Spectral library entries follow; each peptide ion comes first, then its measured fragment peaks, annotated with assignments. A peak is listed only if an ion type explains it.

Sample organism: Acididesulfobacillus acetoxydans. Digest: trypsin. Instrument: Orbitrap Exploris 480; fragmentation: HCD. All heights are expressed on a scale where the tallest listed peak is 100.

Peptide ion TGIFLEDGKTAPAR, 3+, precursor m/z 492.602
102.056 9 imm(E)
120.081 59 imm(F)
131.082 14 a2
159.077 23 b2
175.121 18 y1
186.126 13 int. GK
215.140 15 int. LE-CO
233.166 64 int. IF-CO
243.138 11 int. LE
261.162 38 int. IF
272.165 16 b3
318.184 12 int. GIF
326.178 9 y3-NH3
343.209 24 y3
414.249 19 y4
463.744 18 y9-H2O^2
472.749 29 y9^2
515.295 62 y5
529.292 55 y10^2
593.823 10 y11-H2O^2
602.823 100 y11^2
643.386 9 y6
659.366 11 y12^2
659.864 12 y12^2 13C
687.874 16 y13^2
700.418 34 y7
815.436 33 y8
926.475 8 y9-H2O
944.479 48 y9
1057.566 16 y10
Certainty: 99%

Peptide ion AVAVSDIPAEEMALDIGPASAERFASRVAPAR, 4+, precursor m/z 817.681
143.119 25 a2
171.114 26 b2
175.120 3 y1
242.151 32 b3
258.146 2 int. AVS
298.142 2 int. PAE
302.135 3 int. VSD
313.225 6 a4
341.220 7 b4
373.174 7 int. AVSD
427.184 2 int. PAEE
428.252 2 b5
525.270 2 b6-H2O
543.280 6 b6
565.831 2 y10^2
585.997 2 y17^3
628.367 2 a7
629.259 2 int. PAEEMA
656.367 3 b7
729.392 2 y21^3
772.405 2 y22^3
813.424 2 parent-NH3^4
815.430 2 y23^3
821.946 3 y16^2
839.106 3 y24^3
869.983 2 y17-NH3^2
871.444 100 y25^3
878.491 16 y17^2
909.138 14 y26^3
935.999 3 y18^2
947.481 11 y27^3
976.492 45 y28^3
992.547 3 y19^2
1009.515 10 y29^3
1028.068 3 y20^2
1033.195 15 y30^3
1093.592 2 y21^2
1158.104 2 y22^2
1298.145 2 y25-NH3^2
1306.662 8 y25^2
Certainty: 99%

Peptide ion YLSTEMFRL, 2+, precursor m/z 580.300
104.054 4 imm(M)
120.081 5 imm(F)
136.076 66 imm(Y)
173.129 2 int. LS-CO
201.126 5 int. LS
249.161 61 a2
277.155 12 b2
318.131 3 int. STE
364.186 2 b3
435.275 4 y3
566.314 13 y4
695.358 13 y5
796.407 17 y6
865.432 4 y7-H2O
883.439 100 y7
996.520 9 y8
Certainty: 99%

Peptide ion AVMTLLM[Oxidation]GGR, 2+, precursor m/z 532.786
104.053 48 imm(M)
143.119 100 a2
171.114 67 b2
175.120 18 y1
199.183 6 int. LL-CO
205.102 13 int. MT-CO
215.086 8 int. MT-H2O
227.178 9 int. LL
233.097 17 int. MT
289.164 16 y3
328.169 12 int. MTL-H2O
331.691 7 y6^2
346.179 6 int. MTL
372.200 8 y4-CH4SO
385.193 13 b4-H2O
436.199 32 y4
438.730 14 y8-H2O^2
447.732 10 y8^2
485.285 28 y5-CH4SO
498.273 7 b5-H2O
549.285 66 y5
598.372 28 y6-CH4SO
662.369 53 y6
699.418 43 y7-CH4SO
763.416 77 y7
830.462 57 y8-CH4SO
876.448 12 y8-H2O
894.459 83 y8
Certainty: 99%